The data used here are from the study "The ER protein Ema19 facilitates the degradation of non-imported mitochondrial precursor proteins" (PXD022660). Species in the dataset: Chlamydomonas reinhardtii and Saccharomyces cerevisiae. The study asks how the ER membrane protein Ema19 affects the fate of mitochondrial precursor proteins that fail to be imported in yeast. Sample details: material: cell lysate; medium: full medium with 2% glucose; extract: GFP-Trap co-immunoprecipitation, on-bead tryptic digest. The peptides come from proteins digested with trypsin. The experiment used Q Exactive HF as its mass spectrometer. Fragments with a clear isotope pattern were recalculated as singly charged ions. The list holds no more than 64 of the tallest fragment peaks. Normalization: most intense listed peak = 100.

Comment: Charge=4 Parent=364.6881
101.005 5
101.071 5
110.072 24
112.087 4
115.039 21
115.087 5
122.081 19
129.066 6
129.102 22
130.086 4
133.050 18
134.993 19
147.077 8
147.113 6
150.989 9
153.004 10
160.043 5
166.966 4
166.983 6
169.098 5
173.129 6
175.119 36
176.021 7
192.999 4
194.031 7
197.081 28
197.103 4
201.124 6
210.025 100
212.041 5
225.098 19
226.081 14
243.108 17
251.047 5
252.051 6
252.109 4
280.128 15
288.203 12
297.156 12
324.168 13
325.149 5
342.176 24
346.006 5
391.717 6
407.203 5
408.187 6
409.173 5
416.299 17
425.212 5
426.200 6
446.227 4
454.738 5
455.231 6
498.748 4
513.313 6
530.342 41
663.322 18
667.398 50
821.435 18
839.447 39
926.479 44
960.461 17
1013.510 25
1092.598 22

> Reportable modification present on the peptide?
The answer is no.

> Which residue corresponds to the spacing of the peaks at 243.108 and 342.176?
The difference is 99.068, which corresponds to valine (V), residue mass 99.068.

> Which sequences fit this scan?
#1 QNVTSSGDHNKLR (prob. 0.99)

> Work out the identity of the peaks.
667.40 = y5, 926.48 = y8, 530.34 = y4, 839.45 = y7, 175.12 = y1, 1013.51 = y9, 110.07 = immonium H, 342.18 = b3, 225.10 = b2-H2O, 821.44 = y7-H2O, 416.30 = y3, 243.11 = b2, 226.08 = b2-NH3, 324.17 = b3-H2O, 288.20 = y2, 513.31 = y4-NH3, 455.23 = y8-NH3++, 391.72 = y6++, 426.20 = b4-NH3, 173.13 = internal VT-CO, 201.12 = internal VT, 425.21 = b4-H2O, 101.07 = a1, 325.15 = b3-NH3, 454.74 = y8-H2O++, 252.11 = internal HN, 498.75 = y9-NH3++, 112.09 = immonium R-NH3

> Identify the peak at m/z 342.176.
The peak at m/z 342.176 comes from b3, that is, the first 3 residues (QNV), charge 1+.

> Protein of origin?
Nucleoporin NUP188 (NUP188, P52593, Saccharomyces cerevisiae), residues 60 to 72.

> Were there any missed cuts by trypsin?
It contains 1, located after K11.

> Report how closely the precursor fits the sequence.
m/z (calc) = 364.6879; error = +0.5 ppm.